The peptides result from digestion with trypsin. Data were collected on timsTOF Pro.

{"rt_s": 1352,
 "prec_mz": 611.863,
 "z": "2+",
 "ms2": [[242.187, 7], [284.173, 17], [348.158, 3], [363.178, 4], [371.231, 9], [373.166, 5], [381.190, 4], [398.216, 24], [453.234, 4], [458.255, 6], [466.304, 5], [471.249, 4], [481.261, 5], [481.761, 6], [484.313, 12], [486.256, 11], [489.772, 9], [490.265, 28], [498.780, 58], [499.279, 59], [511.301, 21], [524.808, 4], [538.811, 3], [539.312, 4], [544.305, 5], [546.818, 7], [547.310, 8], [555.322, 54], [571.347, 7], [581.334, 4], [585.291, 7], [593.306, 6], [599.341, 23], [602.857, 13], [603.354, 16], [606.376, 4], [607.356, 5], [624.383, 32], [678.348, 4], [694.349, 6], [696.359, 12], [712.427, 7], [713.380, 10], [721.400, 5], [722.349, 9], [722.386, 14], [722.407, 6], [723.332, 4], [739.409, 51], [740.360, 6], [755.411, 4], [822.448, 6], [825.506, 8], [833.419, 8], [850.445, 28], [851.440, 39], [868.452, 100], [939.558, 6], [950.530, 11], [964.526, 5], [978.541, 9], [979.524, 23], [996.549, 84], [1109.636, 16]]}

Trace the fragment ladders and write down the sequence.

Precursor (2+) at m/z 611.863: neutral mass 1221.711 Da.

The y series goes from the C-terminus, and its starting value is water plus a proton (19.018):
y2 284.173: +265.155 = a gap that could be H + K
y3 398.216: +114.043 = N
y4 511.301: +113.085 = L/I
y5 624.383: +113.082 = L/I
y6 739.409: +115.026 = D
y7 868.452: +129.043 = E
y8 996.549: +128.097 = K
y9 1109.636: +113.087 = L/I
MH+ minus the last y ion: 113.08 = L/I

b ions: N-terminus first, starting mass one proton (1.007):
b? 484.313: +483.306 = residues left unassigned
b? 599.341: +115.028 = D
b? 712.427: +113.086 = L/I
b? 825.506: +113.079 = L/I
b? 939.558: +114.052 = N
Delta (MH+ - H2O - last b): 265.15 = a gap that could be H + K

What the steps support is LLKEDLLN[gap 265.155]; they leave the rest open. Read L as L or I.

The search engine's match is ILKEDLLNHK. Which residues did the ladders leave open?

HK weighs 265.154, for the gap of 265.155.
Whole peptide: calculated 1221.708 Da, measured 1221.711.

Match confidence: very high
Ion assignments:
internal LK	242.19
y2	284.17
internal LKE	371.23
y3-NH3	381.19
y3	398.22
b4-H2O	466.30
internal EDLL	471.25
b4	484.31
internal LKED	486.26
y8-H2O²⁺	489.77
y8-NH3²⁺	490.27
y8²⁺	498.78
y8²⁺ M+1	499.28
y4	511.30
b9²⁺	538.81
b9²⁺ M+1	539.31
y9²⁺	555.32
a5	571.35
b5-H2O	581.33
b5	599.34
parent-H2O²⁺	602.86
parent-NH3²⁺	603.35
y5-NH3	607.36
y5	624.38
b6	712.43
y6-H2O	721.40
y6-NH3	722.39
y6	739.41
b7	825.51
y7-H2O	850.45
y7	868.45
b8	939.56
y8-H2O	978.54
y8-NH3	979.52
y8	996.55
y9	1109.64